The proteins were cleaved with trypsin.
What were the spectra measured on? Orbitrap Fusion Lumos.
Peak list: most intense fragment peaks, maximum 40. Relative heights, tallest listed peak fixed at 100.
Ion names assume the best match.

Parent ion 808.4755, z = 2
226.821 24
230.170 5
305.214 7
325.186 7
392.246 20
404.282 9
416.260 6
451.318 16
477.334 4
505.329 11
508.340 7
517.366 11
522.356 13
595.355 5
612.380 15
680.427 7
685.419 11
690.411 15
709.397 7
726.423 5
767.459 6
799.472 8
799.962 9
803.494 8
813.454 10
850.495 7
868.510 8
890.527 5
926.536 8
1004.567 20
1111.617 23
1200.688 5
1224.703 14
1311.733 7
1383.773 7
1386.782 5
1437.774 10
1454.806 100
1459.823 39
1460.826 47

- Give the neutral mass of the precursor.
  First m/z − 1.00728, then × 2: 1614.936 Da.

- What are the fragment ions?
  416.260,y3 +QIR
612.380,y5 +PV
726.423,y6 +N
813.454,y7 +S
926.536,y8 +L
1111.617,y10 +GQ
1224.703,y11 +I
392.246,b1 +[+304.2071]-S
505.329,b2 +I
690.411,b4 +GQ
803.494,b5 +L
890.527,b6 +S
1004.567,b7 +N
1200.688,b9 +PV
595.355,y5-17
709.397,y6-17
477.334,a2
799.472,precursor-18^2
799.962,precursor-17^2
325.186,PVQ internal
305.214,whole tag

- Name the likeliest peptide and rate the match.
  [+304.2071]-SIGQLSNPVQIR
Certainty: near certain, 99%

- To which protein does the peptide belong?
  Large ribosomal subunit protein uL29 (rpmC, Q6MJ22), residues 33 to 44.

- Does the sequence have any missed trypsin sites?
  No, none.

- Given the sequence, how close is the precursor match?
  The mass error is -0.8 ppm, as the calculated m/z is 808.4762.

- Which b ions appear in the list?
  b1, b2, b4, b5, b6, b7 and b9.